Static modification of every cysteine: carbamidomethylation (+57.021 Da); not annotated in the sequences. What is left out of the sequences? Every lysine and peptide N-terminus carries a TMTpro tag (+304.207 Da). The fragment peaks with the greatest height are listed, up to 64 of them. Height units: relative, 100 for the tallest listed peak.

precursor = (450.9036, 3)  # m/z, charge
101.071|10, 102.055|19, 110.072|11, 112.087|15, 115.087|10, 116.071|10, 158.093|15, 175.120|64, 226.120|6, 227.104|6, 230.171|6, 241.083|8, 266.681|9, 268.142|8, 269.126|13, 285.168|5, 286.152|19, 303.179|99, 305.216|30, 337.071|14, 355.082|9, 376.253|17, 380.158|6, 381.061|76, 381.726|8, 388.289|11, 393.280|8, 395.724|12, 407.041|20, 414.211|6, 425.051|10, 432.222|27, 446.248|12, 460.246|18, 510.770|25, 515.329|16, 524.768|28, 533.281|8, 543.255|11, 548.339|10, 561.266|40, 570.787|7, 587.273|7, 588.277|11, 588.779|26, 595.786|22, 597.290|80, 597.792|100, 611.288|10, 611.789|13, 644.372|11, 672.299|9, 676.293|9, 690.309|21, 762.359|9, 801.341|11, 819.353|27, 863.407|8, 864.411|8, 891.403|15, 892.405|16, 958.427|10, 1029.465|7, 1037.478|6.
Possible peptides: {"AREEEEQR": "secure, 99%"}
Modified residues: only the fixed ones | Precursor mass error: +2.2 ppm | Intensity explained: 46% | Bonds covered: 7 of 7 | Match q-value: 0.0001 | Source protein: Nexilin (Nexn, Q7TPW1) | Neutral mass: 1349.689 Da | Stretches of unproven order: none
Ion assignments: 101.071: Imm-Q | 102.055: Imm-E | 112.087: Imm-R-NH3 | 158.093: y1-NH3 | 175.120: y1 | 266.681: b2^2 | 285.168: y2-H2O | 286.152: y2-NH3 | 303.179: y2 | 305.216: whole tag | 376.253: b1 | 395.724: b4^2 | 414.211: y3-H2O | 432.222: y3 | 460.246: b5^2 | 515.329: b2-NH3 | 524.768: b6^2 | 543.255: y4-H2O | 561.266: y4 | 644.372: b3-NH3 | 672.299: y5-H2O | 690.309: y5 | 801.341: y6-H2O | 819.353: y6 | 958.427: y7-NH3

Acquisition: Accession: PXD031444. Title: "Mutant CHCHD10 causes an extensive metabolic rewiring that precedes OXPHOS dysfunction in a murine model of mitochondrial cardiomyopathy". The sample was obtained from Mus musculus. Conditions of this sample: material: heart. The digestion used trypsin. Instrument: Orbitrap Fusion Lumos; fragmentation: HCD.